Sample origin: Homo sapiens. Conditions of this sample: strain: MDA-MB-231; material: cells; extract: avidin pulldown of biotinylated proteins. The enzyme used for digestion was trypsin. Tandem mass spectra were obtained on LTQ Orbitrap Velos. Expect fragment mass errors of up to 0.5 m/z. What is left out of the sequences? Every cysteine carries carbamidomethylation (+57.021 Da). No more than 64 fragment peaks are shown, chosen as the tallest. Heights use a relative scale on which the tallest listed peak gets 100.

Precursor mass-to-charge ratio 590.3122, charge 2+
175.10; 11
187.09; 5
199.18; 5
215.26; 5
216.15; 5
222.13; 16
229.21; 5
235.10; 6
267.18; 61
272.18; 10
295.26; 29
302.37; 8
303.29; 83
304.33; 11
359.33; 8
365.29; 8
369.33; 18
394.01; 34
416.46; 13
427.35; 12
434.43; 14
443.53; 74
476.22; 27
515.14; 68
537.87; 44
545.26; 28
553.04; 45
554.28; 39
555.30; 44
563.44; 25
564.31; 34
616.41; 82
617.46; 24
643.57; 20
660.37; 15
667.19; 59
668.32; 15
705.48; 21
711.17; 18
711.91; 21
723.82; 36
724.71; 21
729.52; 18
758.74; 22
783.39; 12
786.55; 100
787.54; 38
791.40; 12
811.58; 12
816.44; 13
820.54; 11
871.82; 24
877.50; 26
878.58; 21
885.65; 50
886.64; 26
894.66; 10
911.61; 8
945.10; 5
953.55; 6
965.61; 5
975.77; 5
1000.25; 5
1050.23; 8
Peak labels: 175.10 y1; 267.18 a2; 295.26 b2; 303.29 y2; 365.29 y6++; 394.01 y7++; 443.53 y8++; 564.31 b5; 616.41 y5; 617.46 y5 isotope; 729.52 y6; 786.55 y7; 787.54 y7 isotope; 877.50 b8; 885.65 y8; 886.64 y8 isotope
Best candidate: MYVGLTPDKR [confident]
Modifications: none; Formula: C52H86N14O15S; Theoretical neutral mass: 1178.6118 Da; Intensity explained: 45%; Cleavages seen: 6 of 9; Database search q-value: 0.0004; Protein match: DNA topoisomerase 3-alpha (TOP3A, Q13472); Order not shown by the fragments: M1-Y2, T6-D8